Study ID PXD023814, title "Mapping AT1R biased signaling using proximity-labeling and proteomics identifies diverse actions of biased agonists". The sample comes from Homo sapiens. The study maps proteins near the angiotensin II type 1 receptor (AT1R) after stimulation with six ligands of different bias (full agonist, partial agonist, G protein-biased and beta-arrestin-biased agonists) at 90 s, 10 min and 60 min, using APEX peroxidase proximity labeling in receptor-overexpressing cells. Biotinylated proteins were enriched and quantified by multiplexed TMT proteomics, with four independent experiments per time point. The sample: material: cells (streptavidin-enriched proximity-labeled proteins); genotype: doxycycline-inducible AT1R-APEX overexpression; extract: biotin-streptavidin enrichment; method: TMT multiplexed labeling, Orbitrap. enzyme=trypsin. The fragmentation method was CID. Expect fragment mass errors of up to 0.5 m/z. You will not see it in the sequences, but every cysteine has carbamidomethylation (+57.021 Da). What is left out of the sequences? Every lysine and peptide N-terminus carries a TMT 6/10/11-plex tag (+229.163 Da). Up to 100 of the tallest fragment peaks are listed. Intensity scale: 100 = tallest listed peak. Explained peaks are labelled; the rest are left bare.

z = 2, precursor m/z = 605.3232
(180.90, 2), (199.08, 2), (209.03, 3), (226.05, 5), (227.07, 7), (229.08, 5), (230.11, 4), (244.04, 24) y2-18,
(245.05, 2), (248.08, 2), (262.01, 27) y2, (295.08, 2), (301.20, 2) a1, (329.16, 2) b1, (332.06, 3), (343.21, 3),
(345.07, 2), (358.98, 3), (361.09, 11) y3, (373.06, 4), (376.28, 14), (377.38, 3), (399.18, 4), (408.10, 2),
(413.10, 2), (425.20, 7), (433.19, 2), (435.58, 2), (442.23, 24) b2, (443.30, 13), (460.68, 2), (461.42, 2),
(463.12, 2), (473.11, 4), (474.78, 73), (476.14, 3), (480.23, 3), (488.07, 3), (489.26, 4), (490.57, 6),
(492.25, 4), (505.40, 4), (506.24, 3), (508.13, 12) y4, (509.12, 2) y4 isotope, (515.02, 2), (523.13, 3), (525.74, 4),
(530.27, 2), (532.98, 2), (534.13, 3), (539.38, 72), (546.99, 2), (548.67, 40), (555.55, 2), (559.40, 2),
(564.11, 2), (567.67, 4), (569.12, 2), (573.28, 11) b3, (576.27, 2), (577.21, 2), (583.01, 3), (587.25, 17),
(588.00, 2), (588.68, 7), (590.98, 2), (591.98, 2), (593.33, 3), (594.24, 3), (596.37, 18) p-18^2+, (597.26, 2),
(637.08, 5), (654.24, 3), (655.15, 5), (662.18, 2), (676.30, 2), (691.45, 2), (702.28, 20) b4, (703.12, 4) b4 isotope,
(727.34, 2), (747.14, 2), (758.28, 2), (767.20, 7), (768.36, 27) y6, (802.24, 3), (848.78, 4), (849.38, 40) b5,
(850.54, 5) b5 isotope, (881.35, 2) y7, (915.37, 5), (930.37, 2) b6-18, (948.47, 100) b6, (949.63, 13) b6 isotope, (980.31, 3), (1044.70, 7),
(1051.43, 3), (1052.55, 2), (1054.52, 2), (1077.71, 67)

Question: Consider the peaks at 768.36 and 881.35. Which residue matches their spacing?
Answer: Peak-to-peak difference 112.99; matches leucine or isoleucine (L/I), residue mass 113.08.

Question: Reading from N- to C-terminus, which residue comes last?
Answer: Asparagine [N].

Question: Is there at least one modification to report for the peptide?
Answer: None.

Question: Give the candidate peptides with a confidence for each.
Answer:
  VLMEFVEN | 99%

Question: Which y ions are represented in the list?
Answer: y2, y3, y4, y6 and y7.

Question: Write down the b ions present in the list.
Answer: b1, b2, b3, b4, b5 and b6.

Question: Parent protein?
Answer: Choline transporter-like protein 1 (SLC44A1, Q8WWI5), residues 621 to 628.

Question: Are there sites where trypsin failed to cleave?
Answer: The peptide contains none.